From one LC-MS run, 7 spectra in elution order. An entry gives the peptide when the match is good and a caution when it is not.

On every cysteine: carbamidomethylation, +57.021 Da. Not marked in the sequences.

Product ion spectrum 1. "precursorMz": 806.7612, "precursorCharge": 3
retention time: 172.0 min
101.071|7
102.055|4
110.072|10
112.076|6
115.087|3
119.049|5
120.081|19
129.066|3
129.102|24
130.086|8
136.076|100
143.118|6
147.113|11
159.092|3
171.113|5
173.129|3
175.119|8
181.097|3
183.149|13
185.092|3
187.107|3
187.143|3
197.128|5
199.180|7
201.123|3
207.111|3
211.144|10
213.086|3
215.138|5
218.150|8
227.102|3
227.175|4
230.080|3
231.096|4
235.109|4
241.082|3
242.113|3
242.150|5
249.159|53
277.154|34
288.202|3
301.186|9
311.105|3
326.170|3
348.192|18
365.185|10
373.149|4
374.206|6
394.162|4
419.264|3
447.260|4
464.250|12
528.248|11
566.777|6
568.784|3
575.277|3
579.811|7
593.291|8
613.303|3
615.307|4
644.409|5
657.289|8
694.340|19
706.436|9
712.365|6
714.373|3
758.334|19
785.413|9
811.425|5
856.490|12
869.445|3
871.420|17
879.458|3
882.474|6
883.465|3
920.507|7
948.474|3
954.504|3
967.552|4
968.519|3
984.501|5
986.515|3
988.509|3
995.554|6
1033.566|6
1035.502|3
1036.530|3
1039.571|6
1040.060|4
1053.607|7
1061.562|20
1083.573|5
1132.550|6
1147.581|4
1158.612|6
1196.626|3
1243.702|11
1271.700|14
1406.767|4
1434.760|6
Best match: LYAVVTREEPIYIITEYM(ox)AK (prob. 99%)
Explained intensity: 71%
Peak annotations: imm(Y) at 136.08; a2 at 249.16; b2 at 277.15; y1-H2O at 129.10; b9 at 1061.56; y6 at 758.33; y6-CH4SO at 694.34; b3 at 348.19; y7 at 871.42; b11 at 1271.70; PI-CO internal at 183.15; y4-CH4SO at 464.25; y4 at 528.25; a11 at 1243.70; y1 at 147.11; y3 at 365.19; PI internal at 211.14; y3-CH4SO at 301.19; y1-NH3 at 130.09; y5 at 657.29; y2 at 218.15; y5-CH4SO at 593.29; b10²⁺ at 579.81; II-CO internal at 199.18; y8-CH4SO at 920.51; a9 at 1033.57; PIY internal at 374.21; b12 at 1434.76; AV-CO internal at 143.12; b10 at 1158.61; IT-H2O internal at 197.13; y9-CH4SO at 1083.57; y8 at 984.50; IT internal at 215.14; AV internal at 171.11; TE internal at 231.10; TEY internal at 394.16; a12 at 1406.77; imm(E) at 102.06; II internal at 227.18; b4 at 447.26; YA internal at 235.11; a4 at 419.26; EP internal at 227.10; YM(ox) internal at 311.11; y16-CH4SO²⁺ at 954.50; TE-H2O internal at 213.09; IT-CO internal at 187.14; y2-NH3 at 201.12; YA-CO internal at 207.11; y16²⁺ at 986.52

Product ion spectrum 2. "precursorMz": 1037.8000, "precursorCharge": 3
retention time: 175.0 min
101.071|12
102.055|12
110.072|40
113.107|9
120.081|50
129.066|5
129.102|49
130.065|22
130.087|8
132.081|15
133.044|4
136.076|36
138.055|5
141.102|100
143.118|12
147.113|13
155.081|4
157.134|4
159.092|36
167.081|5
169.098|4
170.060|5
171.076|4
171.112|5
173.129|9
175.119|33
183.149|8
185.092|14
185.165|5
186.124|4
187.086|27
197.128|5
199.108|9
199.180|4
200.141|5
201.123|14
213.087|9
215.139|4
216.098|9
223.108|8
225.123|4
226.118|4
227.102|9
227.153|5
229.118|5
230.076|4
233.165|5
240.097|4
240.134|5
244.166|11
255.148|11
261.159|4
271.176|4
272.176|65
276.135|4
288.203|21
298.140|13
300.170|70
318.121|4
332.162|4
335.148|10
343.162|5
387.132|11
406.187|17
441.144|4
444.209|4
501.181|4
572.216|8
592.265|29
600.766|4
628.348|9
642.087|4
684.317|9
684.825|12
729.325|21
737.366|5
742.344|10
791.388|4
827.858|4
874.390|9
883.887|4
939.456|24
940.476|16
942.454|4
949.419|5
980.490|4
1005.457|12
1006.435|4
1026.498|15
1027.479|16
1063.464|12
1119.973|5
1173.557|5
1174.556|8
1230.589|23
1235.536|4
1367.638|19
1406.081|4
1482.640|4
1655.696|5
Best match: LWLDNTENDLNQGDDHGFSPLHWACR with an M+1 precursor (prob. 85%)
Explained intensity: 43%
Peak annotations: b2 at 300.17; a2 at 272.18; imm(F) at 120.08; imm(H) at 110.07; imm(W) at 159.09; y1 at 175.12; y4 at 592.27; y7 at 939.46; y10 at 1230.59; y5 at 729.33; y11 at 1367.64; y3 at 406.19; y8 at 1026.50; imm(E) at 102.06; imm(Q) at 101.07; y17²⁺ at 1005.46; y2 at 335.15; y11²⁺ at 684.32; y9 M+1 at 1174.56; y19²⁺ at 1119.97; y9 at 1173.56; LDN internal at 343.16; y14²⁺ at 827.86; FSP internal at 332.16; y12 at 1482.64; imm(C(cam)) at 133.04; y2-NH3 at 318.12; LDNT internal at 444.21

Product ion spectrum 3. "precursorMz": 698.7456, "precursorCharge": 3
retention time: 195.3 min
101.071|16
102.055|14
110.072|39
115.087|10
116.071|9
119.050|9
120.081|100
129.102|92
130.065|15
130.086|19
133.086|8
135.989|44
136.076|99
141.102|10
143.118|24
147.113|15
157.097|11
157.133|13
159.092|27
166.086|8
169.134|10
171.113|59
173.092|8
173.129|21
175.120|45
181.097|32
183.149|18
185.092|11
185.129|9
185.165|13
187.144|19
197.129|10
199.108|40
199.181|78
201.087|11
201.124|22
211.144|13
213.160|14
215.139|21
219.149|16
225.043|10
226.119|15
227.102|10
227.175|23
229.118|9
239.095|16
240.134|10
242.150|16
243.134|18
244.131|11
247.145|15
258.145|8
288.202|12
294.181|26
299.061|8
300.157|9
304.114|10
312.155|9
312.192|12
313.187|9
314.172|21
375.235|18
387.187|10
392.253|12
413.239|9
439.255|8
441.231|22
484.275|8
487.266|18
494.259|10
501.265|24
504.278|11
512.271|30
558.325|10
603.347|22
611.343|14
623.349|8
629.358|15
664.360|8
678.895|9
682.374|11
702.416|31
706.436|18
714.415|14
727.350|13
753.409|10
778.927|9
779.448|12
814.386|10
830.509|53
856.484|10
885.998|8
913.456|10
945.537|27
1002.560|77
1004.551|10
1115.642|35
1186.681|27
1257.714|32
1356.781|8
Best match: ILPTLEAVAALGN(deam)KVVESLR (prob. 99%)
Explained intensity: 37%
Peak annotations: a2 at 199.18; y9 at 1002.56; y7 at 830.51; y1 at 175.12; y10 at 1115.64; y12 at 1257.71; y6 at 702.42; PTLEA internal at 512.27; y11 at 1186.68; y8 at 945.54; LPT-H2O internal at 294.18; b2 at 227.18; PTLE internal at 441.23; y5 at 603.35; LEA internal at 314.17; y3 at 375.24; AVA internal at 242.15; y12²⁺ at 629.36; imm(E) at 102.06; PTLEAV internal at 611.34; y14²⁺ at 714.42; LPT internal at 312.19; y2 at 288.20; y4 at 504.28; y4-NH3²⁺ at 244.13; y10²⁺ at 558.33; LEAV internal at 413.24; y13²⁺ at 678.90; AVAA internal at 313.19; y15²⁺ at 778.93; EAV internal at 300.16; y17²⁺ at 886.00; y13 at 1356.78

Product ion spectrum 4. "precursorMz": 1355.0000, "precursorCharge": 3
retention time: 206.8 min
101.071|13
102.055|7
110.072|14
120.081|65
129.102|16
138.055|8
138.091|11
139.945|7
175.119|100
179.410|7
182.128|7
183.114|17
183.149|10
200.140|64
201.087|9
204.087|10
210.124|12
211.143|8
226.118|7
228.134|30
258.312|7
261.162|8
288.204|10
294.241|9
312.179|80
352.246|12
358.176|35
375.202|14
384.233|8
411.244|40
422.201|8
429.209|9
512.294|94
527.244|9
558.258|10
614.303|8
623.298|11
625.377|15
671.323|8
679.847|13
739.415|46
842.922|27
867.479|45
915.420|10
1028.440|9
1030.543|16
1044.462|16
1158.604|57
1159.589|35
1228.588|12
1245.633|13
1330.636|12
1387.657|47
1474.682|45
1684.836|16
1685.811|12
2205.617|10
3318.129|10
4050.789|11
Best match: QVFAENKDEIALVLFGTDGTDNPLSGGDQYQNITVHR with an M+1 precursor (prob. 80%); QVFAENKDEIALVLFGTDGTDN(deam)PLSGGDQYQNITVHR (prob. 5%)
Peak annotations for the leading candidate: y1 at 175.12; y4 at 512.29; y2 at 312.18; imm(F) at 120.08; a2 at 200.14; y9 at 1158.60; y12 at 1387.66; y6 at 739.42; y13 at 1474.68; y7 at 867.48; y3 at 411.24; b3-NH3 at 358.18; b2 at 228.13; y15²⁺ at 842.92; y15 at 1684.84; b9-NH3 at 1044.46; y8 at 1030.54; y5 at 625.38; b3 at 375.20; imm(H) at 110.07; a1 at 101.07; b11 at 1245.63; b12²⁺ at 679.85; b11-NH3 at 1228.59; y11 at 1330.64; b2-H2O at 210.12; b11²⁺ at 623.30; b8-NH3 at 915.42; PL-CO internal at 183.15; b5-NH3 at 558.26; AE internal at 201.09; PLSGGD internal at 527.24; b4-NH3 at 429.21; PL internal at 211.14; b6-H2O at 671.32; b11-H2O²⁺ at 614.30; imm(E) at 102.06

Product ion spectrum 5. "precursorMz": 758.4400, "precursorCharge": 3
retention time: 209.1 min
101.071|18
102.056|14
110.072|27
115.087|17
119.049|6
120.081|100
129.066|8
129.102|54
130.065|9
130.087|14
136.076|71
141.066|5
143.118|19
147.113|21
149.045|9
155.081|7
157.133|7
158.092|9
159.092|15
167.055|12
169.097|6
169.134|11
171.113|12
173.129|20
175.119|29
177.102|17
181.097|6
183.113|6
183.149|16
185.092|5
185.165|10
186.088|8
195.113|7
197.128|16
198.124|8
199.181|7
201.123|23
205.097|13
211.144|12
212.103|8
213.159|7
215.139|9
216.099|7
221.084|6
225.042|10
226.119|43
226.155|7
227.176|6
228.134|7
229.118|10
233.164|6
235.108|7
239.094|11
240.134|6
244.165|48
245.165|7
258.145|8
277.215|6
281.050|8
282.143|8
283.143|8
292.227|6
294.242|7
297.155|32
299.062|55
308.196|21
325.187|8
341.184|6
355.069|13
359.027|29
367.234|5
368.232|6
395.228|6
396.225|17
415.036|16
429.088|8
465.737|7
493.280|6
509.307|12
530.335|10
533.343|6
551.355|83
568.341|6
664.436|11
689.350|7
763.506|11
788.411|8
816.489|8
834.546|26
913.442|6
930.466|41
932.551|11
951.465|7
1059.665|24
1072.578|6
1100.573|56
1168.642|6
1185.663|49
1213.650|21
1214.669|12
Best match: RPLEATFDLGIPQAVLPPLPK with an M+1 precursor (prob. 90%)
Explained intensity: 47%
Peak annotations: imm(F) at 120.08; y5 at 551.36; b10 at 1100.57; y1-H2O at 129.10; a11 at 1185.66; y2 at 244.17; b8 at 930.47; PQA internal at 297.16; b3-H2O²⁺ at 175.12; y8 at 834.55; y10 at 1059.67; LPP internal at 308.20; y1 at 147.11; b11 at 1213.65; imm(Q) at 101.07; GIPQ internal at 396.23; y1-NH3 at 130.09; imm(E) at 102.06; PQAVL internal at 509.31; y6 at 664.44; y7 at 763.51; y10²⁺ at 530.34; b8²⁺ at 465.74; y2-H2O at 226.16; a10 at 1072.58; b4-NH3²⁺ at 240.13; b8-NH3 at 913.44

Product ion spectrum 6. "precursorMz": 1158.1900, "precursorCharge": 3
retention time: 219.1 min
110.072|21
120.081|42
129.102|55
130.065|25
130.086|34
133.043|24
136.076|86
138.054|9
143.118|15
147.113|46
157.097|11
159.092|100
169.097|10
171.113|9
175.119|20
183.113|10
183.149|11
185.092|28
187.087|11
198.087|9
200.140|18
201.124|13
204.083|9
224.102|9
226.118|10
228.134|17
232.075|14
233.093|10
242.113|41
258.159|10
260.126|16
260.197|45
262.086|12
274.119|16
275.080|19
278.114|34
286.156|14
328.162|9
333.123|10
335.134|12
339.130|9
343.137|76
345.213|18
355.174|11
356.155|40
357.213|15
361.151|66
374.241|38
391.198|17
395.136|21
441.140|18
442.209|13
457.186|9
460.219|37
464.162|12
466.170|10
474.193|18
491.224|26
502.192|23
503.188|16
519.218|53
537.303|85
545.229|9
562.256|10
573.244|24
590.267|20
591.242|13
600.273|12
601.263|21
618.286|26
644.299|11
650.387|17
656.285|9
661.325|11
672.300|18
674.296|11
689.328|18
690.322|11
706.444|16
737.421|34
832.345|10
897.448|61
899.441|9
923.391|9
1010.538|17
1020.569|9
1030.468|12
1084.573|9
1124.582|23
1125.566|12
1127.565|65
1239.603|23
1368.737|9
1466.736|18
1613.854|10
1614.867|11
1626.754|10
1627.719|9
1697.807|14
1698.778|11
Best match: SSWVMTCAYAPSGNYVACGGLDNICSIYNLK with an M+1 precursor (prob. 90%)
Explained intensity: 67%
Peak annotations: imm(W) at 159.09; imm(Y) at 136.08; y4 at 537.30; b3-H2O at 343.14; b3 at 361.15; y7 at 897.45; y1-H2O at 129.10; PSGNY internal at 519.22; y1 at 147.11; y2 at 260.20; PSG internal at 242.11; PSGN internal at 356.16; y3 at 374.24; b4 at 460.22; y1-NH3 at 130.09; y6 at 737.42; NY internal at 278.11; PS internal at 185.09; PSGNYV internal at 618.29; imm(C(cam)) at 133.04; b5-H2O at 573.24; y10 at 1239.60; y9 at 1124.58; CAY internal at 395.14; CGG internal at 275.08; NI-CO internal at 200.14; y13 at 1466.74; y5 at 650.39; y8 at 1010.54; IYN internal at 391.20; NI internal at 228.13; SW internal at 274.12; y3-NH3 at 357.21; VA-CO internal at 143.12; WV internal at 286.16; y15 at 1697.81; CA internal at 232.08; b4-H2O at 442.21; SI internal at 201.12; TC internal at 262.09; MTCA internal at 464.16; GNY internal at 335.13; PS-CO internal at 157.10; b6-H2O at 674.30; TCA internal at 333.12; y14 at 1626.75; WV-CO internal at 258.16; AP internal at 169.10; SI-H2O internal at 183.11; MT internal at 233.09; VA internal at 171.11; PSG-H2O internal at 224.10

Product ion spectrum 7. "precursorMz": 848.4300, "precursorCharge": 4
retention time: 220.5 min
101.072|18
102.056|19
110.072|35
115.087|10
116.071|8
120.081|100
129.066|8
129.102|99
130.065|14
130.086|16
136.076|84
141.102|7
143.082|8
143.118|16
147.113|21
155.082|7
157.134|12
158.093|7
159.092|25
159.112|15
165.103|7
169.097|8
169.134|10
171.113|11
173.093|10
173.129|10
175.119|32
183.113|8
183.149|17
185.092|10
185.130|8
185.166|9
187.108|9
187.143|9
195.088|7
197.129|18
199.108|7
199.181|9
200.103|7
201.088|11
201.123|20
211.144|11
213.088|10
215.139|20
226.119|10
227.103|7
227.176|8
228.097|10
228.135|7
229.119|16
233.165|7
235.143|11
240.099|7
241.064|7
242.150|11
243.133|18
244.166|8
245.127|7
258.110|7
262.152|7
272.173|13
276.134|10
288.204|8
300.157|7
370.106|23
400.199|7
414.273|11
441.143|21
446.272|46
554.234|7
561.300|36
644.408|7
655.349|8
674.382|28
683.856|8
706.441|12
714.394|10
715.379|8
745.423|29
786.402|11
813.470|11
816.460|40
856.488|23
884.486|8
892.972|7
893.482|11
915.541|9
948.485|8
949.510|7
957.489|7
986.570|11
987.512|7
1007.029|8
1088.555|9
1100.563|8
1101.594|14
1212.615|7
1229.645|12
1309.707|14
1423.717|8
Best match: SVKVWNVAEN(deam)SYVETLFGHQDAVAALDALSR (prob. 90%)
Explained intensity: 62%
Peak annotations: imm(F) at 120.08; imm(Y) at 136.08; y4 at 446.27; y8 at 816.46; y5 at 561.30; imm(H) at 110.07; y1 at 175.12; y7 at 745.42; y6 at 674.38; imm(W) at 159.09; TL internal at 215.14; LS internal at 201.12; imm(E) at 102.06; TL-H2O internal at 197.13; imm(Q) at 101.07; VE internal at 229.12; VA-CO internal at 143.12; a2 at 159.11; y11 at 1101.59; AL-CO internal at 157.13; y12 at 1229.65; b4 at 414.27; AVA internal at 242.15; y10 at 986.57; b7 at 813.47; y17²⁺ M+1 at 893.48; AE internal at 201.09; VA internal at 171.11; b6 at 714.39; LS-CO internal at 173.13; AA-CO internal at 115.09; AE-CO internal at 173.09; TL-CO internal at 187.14; y9 at 915.54; y20²⁺ at 1088.56; b2 at 187.11; AA internal at 143.08; AL internal at 185.13; y13²⁺ at 683.86; b8 at 884.49; y19²⁺ at 1007.03; y14 at 1423.72; y18-H2O²⁺ at 948.49; LS-H2O internal at 183.11; b2-H2O at 169.10; VWN internal at 400.20; y18²⁺ at 957.49; y2-NH3 at 245.13; VAE internal at 300.16; y1-NH3 at 158.09; y17²⁺ at 892.97; GH internal at 195.09; y12-NH3 at 1212.62; y2 at 262.15

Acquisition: The sample derives from Homo sapiens. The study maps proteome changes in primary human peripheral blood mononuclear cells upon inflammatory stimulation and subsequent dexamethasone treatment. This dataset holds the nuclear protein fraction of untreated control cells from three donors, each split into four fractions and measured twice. Enzymatic digestion was performed using trypsin. Note that fragmentation was by HCD.